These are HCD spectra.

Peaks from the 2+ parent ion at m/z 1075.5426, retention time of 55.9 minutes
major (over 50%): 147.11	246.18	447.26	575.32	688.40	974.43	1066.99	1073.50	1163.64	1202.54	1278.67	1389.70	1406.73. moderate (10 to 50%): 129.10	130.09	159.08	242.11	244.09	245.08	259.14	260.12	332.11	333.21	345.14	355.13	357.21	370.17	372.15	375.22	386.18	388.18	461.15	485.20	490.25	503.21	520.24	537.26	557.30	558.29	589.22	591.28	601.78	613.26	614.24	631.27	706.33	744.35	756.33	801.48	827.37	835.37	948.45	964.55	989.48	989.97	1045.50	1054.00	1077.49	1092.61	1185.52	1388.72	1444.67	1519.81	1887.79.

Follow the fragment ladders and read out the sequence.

Since the precursor at m/z 1075.5426 has charge 2+, its neutral mass is 2149.071 Da.

Here is the y series, read from the C-terminus and starting from water plus a proton (19.018):
y1 147.11: +128.09 = K
y2 246.18: +99.07 = V
y3 333.21: +87.03 = S
y4 447.26: +114.05 = N
y5 575.32: +128.06 = Q
y6 688.40: +113.08 = L/I
y7 801.48: +113.08 = L/I
y8 964.55: +163.07 = Y
y9 1092.61: +128.06 = Q
y10 1163.64: +71.03 = A
y11 1278.67: +115.03 = a gap consistent with D
y12 1406.73: +128.06 = Q
y13 1519.81: +113.08 = L/I
The last y ion falls 630.27 short of MH+, which corresponds to an unread stretch

Take a proton (1.007) as the start and read the b series from the N-terminus:
b2 159.08: +158.07 = tentatively A + S, or G + T, order unknown
b3 260.12: +101.04 = T
b4 388.18: +128.06 = Q
b5 503.21: +115.03 = D
b6 631.27: +128.06 = Q
b7 744.35: +113.08 = L/I

Result: [158.07 Da]TQDQLQ[115.03 Da]AQYLLQNSVK, incomplete where a mass is shown. I and L are not distinguished.

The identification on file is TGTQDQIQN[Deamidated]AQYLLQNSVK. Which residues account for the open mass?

The gap of 158.07 is TG, calculated 158.069.
The gap of 115.03 is N[Deamidated], calculated 115.027.
Its calculated mass is 2149.065 Da, and the precursor gives 2149.071.

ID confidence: 99%
Explained peaks: y1 at 147.11; y2 at 246.18; y3 at 333.21; y4 at 447.26; y5 at 575.32; y6 at 688.40; y7 at 801.48; y8 at 964.55; y9 at 1092.61; y10 at 1163.64; y11 at 1278.67; y12 at 1406.73; y13 at 1519.81; b2 at 159.08; b3 at 260.12; b4 at 388.18; b5 at 503.21; b6 at 631.27; b7 at 744.35; y1-H2O at 129.10; y1-NH3 at 130.09; y5-H2O at 557.30; y5-NH3 at 558.29; y12-H2O at 1388.72; y12-NH3 at 1389.70; b3-H2O at 242.11; b4-H2O at 370.17; b5-H2O at 485.20; b6-H2O at 613.26; b6-NH3 at 614.24; b13-H2O at 1444.67; internal QD at 244.09; internal TQD at 345.14; internal QDQ at 372.15